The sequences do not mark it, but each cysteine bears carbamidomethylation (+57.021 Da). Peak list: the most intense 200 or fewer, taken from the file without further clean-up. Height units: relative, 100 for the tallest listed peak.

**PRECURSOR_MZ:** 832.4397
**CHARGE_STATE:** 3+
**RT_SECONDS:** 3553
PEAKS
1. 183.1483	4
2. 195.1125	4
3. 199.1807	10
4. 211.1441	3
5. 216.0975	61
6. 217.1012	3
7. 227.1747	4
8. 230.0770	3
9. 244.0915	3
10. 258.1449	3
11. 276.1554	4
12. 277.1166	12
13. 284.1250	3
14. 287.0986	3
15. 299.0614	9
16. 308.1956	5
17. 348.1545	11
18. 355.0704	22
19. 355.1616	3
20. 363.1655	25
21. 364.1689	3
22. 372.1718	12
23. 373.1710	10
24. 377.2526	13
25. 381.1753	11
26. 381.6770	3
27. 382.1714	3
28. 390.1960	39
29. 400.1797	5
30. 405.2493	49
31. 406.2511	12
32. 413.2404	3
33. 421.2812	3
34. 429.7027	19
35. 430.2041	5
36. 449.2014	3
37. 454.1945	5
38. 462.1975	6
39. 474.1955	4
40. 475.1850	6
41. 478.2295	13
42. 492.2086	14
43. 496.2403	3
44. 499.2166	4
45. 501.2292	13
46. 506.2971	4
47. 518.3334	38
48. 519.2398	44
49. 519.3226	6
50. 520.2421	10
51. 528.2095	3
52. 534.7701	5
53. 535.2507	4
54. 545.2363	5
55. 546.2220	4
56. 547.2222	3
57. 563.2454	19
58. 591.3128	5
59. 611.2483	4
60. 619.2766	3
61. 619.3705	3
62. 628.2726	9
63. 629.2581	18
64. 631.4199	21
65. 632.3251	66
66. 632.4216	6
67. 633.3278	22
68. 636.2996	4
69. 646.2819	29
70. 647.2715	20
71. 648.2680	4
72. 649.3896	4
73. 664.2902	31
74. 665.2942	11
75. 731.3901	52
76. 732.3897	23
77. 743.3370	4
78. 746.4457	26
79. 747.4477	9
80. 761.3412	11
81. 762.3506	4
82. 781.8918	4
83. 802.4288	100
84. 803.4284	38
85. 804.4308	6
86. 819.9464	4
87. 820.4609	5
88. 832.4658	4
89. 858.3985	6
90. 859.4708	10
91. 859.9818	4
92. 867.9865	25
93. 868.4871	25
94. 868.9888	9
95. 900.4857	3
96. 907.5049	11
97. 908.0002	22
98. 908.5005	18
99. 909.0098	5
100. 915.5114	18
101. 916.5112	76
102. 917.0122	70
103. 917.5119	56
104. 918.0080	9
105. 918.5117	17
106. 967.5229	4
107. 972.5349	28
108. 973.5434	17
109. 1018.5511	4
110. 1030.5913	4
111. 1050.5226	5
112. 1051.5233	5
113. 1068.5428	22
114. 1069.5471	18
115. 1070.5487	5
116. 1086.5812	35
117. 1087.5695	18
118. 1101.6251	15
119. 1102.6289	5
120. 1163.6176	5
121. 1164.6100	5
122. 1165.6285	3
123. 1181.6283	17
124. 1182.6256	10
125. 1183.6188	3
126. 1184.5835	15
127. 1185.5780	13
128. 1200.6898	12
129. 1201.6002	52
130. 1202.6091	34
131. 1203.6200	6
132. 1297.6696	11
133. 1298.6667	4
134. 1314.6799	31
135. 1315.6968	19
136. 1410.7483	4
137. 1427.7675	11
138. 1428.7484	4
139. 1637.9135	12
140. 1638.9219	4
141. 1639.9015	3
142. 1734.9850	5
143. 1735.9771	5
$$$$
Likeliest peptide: TNFEATPPPILIDNGLAVLENEK
Conf.: 0.99
PTMs: none
Elemental formula: C112H179N27O37
Theoretical neutral mass: 2494.2955 Da
Error: +0.7 ppm
Share of listed intensity explained: 81%
Cleavages seen: 19 of 22
Precursor neutral mass: 2494.297 Da
Residues whose order the peaks leave open: T1-N2, P9-I10, E22-K23
Labelled peaks: 183.1483: int(PI-CO), 195.1125: int(PP), 199.1807: int(IL-CO), 211.1441: int(PI), 216.0975: b2, 217.1012: b2 isotope, 227.1747: int(IL), 230.0770: int(DN), 244.0915: int(EN), 258.1449: y2-H2O, 276.1554: y2, 277.1166: int(FE), 287.0986: int(DNG), 308.1956: int(PPI), 348.1545: int(FEA), 363.1655: b3, 364.1689: b3 isotope, 390.1960: y3, 400.1797: int(IDNG), 405.2493: int(PPPI), 406.2511: int(PPPI) isotope, 413.2404: int(AVLE), 421.2812: int(PPIL), 449.2014: int(FEAT), 462.1975: int(NFEA), 474.1955: b4-H2O, 475.1850: b4-NH3, 492.2086: b4, 501.2292: y4-H2O, 518.3334: int(PPPIL), 519.2398: y4, 520.2421: y4 isotope, 535.2507: a5, 545.2363: b5-H2O, 546.2220: b5-NH3, 563.2454: b5, 631.4199: int(PPPILI), 632.3251: y5, 632.4216: int(PPPILI) isotope, 633.3278: y5 isotope, 636.2996: a6, 646.2819: b6-H2O, 647.2715: b6-NH3, 649.3896: int(PPILID), 664.2902: b6, 665.2942: b6 isotope, 731.3901: y6, 732.3897: y6 isotope, 743.3370: b7-H2O, 761.3412: b7, 762.3506: b7 isotope, 802.4288: y7, 803.4284: y7 isotope, 804.4308: y7 2nd isotope, 858.3985: b8, 859.4708: y16-NH3(2+), 867.9865: y16(2+), 868.4871: y16(2+) isotope, 868.9888: y16(2+) 2nd isotope, 907.5049: y17-H2O(2+), 908.0002: y17-NH3(2+), 908.5005: y17-NH3(2+) isotope, 909.0098: y17-NH3(2+) 2nd isotope, 915.5114: y8, 916.5112: y17(2+), 917.0122: y17(2+) isotope, 917.5119: y17(2+) 2nd isotope, 918.0080: y17(2+) 3rd isotope, 972.5349: y9, 973.5434: y9 isotope, 1050.5226: b10-H2O, 1051.5233: b10-NH3, 1068.5428: b10, 1069.5471: b10 isotope, 1070.5487: b10 2nd isotope, 1086.5812: y10, 1163.6176: b11-H2O, 1181.6283: b11, 1182.6256: b11 isotope, 1183.6188: b11 2nd isotope, 1184.5835: y11-NH3, 1185.5780: y11-NH3 isotope, 1201.6002: y11, 1202.6091: y11 isotope, 1203.6200: y11 2nd isotope, 1297.6696: y12-NH3, 1298.6667: y12-NH3 isotope, 1314.6799: y12, 1410.7483: y13-NH3, 1427.7675: y13, 1637.9135: y15, 1638.9219: y15 isotope, 1734.9850: y16, 1735.9771: y16 isotope

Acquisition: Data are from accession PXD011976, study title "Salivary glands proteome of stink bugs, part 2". The sample was sourced from Nezara viridula. The sample: material: salivary glands; sex and stage: mature female; extract: soluble protein extract, trypsin digest. Proteins were digested with trypsin. For these measurements the instrument was Q Exactive Plus.